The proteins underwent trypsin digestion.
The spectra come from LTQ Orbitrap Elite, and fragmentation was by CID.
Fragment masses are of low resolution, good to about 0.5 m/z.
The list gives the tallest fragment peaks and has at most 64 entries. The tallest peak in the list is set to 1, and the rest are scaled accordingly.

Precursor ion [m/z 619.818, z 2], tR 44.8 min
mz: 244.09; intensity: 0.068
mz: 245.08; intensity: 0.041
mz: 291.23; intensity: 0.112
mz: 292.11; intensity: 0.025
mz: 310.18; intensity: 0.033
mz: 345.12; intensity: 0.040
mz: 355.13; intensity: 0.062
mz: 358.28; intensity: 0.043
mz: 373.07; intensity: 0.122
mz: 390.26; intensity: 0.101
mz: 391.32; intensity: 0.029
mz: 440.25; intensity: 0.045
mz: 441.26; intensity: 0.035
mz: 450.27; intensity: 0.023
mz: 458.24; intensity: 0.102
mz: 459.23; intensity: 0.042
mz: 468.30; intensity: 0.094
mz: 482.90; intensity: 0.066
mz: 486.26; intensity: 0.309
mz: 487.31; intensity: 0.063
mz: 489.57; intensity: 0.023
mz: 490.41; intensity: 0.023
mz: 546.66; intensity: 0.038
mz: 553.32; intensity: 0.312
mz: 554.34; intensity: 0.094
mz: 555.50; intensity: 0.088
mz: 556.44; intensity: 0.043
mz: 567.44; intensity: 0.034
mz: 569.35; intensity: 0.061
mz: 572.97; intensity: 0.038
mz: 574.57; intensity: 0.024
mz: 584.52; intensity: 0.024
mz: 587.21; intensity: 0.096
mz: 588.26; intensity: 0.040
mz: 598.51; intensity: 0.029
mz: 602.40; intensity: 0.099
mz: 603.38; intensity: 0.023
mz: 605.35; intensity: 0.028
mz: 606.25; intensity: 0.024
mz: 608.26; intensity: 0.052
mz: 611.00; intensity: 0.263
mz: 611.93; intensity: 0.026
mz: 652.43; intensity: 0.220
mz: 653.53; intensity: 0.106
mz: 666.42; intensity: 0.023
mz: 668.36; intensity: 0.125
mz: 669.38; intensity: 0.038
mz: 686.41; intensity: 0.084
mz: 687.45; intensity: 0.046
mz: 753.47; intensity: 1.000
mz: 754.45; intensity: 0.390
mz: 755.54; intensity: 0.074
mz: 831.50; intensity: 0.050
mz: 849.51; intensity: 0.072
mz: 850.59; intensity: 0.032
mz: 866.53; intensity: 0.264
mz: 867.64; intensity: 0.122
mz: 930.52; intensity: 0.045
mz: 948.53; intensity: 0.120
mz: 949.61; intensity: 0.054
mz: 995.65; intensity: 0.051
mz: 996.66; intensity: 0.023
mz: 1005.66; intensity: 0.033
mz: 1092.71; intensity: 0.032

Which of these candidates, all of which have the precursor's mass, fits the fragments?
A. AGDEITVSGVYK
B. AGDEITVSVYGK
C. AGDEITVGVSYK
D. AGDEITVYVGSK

Candidate D, AGDEITVYVGSK.

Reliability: confident, 99%
Assigned peaks: 244.09: b3; 291.23: y3; 345.12: a4; 355.13: b4-H2O; 373.07: b4; 390.26: y4; 391.32: y4 M+1; 458.24: a5; 468.30: b5-H2O; 486.26: b5; 487.31: b5 M+1; 553.32: y5; 554.34: y5 M+1; 569.35: b6-H2O; 587.21: b6; 588.26: b6 M+1; 611.00: parent-H2O++; 652.43: y6; 653.53: y6 M+1; 668.36: b7-H2O; 669.38: b7-H2O M+1; 686.41: b7; 687.45: b7 M+1; 753.47: y7; 754.45: y7 M+1; 831.50: b8-H2O; 866.53: y8; 867.64: y8 M+1; 930.52: b9-H2O; 948.53: b9; 949.61: b9 M+1; 995.65: y9; 996.66: y9 M+1; 1005.66: b10